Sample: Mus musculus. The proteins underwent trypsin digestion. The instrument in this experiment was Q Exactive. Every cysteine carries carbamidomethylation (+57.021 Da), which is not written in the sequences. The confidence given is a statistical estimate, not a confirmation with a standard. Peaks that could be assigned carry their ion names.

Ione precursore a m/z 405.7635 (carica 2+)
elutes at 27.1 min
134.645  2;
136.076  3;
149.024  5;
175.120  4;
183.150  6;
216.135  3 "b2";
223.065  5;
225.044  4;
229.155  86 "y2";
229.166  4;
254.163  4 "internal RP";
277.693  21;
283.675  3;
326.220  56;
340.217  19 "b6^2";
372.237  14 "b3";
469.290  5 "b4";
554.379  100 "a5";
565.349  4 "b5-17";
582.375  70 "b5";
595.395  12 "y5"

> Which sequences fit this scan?
SKRPIPI (confidence 98%)

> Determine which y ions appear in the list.
y2 and y5.

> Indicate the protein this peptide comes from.
LIM domain-binding protein 3 (Ldb3, Q9JKS4), residues 83 to 89.

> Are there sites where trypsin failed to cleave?
Missed after K2; count 1.

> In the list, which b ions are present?
b2, b3, b4, b5 and b6.